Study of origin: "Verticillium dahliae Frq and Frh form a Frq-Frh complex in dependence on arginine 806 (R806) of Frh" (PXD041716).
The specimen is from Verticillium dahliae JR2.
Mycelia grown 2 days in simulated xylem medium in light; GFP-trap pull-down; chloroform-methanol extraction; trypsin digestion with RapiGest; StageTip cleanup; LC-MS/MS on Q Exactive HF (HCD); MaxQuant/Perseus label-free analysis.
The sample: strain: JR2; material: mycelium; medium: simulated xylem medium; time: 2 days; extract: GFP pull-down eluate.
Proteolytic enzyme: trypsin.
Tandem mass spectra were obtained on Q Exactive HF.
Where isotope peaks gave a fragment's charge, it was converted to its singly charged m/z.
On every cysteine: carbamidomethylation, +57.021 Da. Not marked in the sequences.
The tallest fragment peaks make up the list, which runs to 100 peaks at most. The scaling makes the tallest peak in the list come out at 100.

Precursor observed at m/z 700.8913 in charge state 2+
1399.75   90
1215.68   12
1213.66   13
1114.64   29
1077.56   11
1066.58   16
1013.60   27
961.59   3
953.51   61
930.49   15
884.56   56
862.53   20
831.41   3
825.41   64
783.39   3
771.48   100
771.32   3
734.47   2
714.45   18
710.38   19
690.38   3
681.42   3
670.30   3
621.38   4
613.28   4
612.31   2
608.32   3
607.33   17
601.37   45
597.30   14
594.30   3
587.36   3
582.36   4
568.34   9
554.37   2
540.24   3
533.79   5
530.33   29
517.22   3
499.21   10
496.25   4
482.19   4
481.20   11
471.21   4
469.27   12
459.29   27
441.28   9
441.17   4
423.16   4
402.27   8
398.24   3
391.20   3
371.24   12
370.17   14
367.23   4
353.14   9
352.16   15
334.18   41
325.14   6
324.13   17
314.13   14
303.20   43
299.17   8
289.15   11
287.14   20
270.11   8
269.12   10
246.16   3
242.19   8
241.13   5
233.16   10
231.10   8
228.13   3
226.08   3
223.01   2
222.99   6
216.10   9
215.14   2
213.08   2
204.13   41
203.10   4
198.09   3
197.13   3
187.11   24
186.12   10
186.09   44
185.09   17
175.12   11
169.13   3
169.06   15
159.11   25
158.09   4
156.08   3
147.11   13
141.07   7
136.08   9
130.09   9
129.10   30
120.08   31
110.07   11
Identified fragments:
y1-18 129.10
y1-17 130.09
y1 147.11
a2 158.09
b2-17 169.06
internal TT-18 185.09
b2 186.09
y2-18 186.12
y2-17 187.11
internal NT-18 198.09
internal TT 203.10
y2 204.13
internal NT 216.10
internal AGV 228.13
internal TE 231.10
b3-18 269.12
b3-17 270.11
b3 287.14
internal AAGV 299.17
y3 303.20
y4 402.27
y5 459.29
b5-18 499.21
b5 517.22
y6 530.33
y7 601.37
b6-17 613.28
b7-17 670.30
y8 714.45
y9 771.48
b8-17 783.39
y10 884.56
y11 1013.60
y12 1114.64
y13 1215.68
Rank 1: ANTTELGLAAGVVGK [very high]
Molecular formula: C60H105N17O21
Monoisotopic mass: 1399.7671 Da
Bonds covered: 13 of 14
Protein's organism: Verticillium dahliae
Neutral mass: 1399.768 Da
Order not fixed by the main ion series: A1-N2